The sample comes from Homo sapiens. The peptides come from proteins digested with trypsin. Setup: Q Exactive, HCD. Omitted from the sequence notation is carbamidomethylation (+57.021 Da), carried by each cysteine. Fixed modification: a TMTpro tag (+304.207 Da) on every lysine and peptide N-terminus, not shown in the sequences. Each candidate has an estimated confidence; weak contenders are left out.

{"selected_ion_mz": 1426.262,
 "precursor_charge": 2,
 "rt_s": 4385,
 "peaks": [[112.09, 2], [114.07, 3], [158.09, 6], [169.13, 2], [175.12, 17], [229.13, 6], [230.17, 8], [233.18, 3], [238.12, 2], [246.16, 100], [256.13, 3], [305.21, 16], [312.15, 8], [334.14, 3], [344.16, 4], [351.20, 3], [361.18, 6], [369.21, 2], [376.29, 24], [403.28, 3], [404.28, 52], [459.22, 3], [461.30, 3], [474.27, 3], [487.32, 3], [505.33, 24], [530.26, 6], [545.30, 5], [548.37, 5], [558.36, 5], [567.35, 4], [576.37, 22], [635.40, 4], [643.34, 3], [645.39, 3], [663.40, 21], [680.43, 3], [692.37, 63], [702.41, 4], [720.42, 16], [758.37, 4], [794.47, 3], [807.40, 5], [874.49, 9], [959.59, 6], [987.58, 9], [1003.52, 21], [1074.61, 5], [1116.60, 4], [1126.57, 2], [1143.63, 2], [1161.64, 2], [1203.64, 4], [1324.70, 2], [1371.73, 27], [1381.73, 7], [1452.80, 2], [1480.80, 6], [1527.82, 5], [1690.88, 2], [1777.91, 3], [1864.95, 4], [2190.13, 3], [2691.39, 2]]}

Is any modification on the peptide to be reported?
No modification to report.

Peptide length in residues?
26 amino acid residues.

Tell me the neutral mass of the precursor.
Take the m/z, subtract 1.00728, multiply what remains by 2, and you get 2850.509 Da.

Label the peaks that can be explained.
| m/z | ion |
|---|---|
| 175.12 | y1 +R |
| 246.16 | y2 +A |
| 361.18 | y3 +D |
| 474.27 | y4 +I |
| 545.30 | y5 +A |
| 692.37 | y6 +F |
| 807.40 | y7 +D |
| 1003.52 | y9 +PV |
| 1116.60 | y10 +L |
| 1203.64 | y11 +S |
| 1371.73 | y13 +PA |
| 1527.82 | y15 +GV |
| 1690.88 | y16 +Y |
| 1777.91 | y17 +S |
| 1864.95 | y18 +S |
| 404.28 | b1 +V |
| 505.33 | b2 +T |
| 576.37 | b3 +A |
| 663.40 | b4 +S |
| 720.42 | b5 +G |
| 874.49 | b7 +PG |
| 987.58 | b8 +L |
| 1074.61 | b9 +S |
| 1161.64 | b10 +S |
| 1324.70 | b11 +Y |
| 1381.73 | b12 +G |
| 1480.80 | b13 +V |
| 158.09 | y1-NH3 |
| 229.13 | y2-NH3 |
| 344.16 | y3-NH3 |
| 487.32 | b2-H2O |
| 558.36 | b3-H2O |
| 645.39 | b4-H2O |
| 702.41 | b5-H2O |
| 1143.63 | b10-H2O |
| 376.29 | a1 |
| 548.37 | a3 |
| 635.40 | a4 |
| 959.59 | a8 |
| 1452.80 | a13 |
| 238.12 | internal PAS-H2O |
| 256.13 | internal PAS |
| 312.15 | internal PVD |
| 334.14 | internal DFA |
| 369.21 | internal PASL |
| 459.22 | internal PVDF |
| 530.26 | internal PVDFA |
| 643.34 | internal PVDFAI |
| 112.09 | immonium R-NH3 |
| 305.21 | cleaved tag |

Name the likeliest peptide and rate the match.
VTASGPGLSSYGVPASLPVDFAIDAR 99%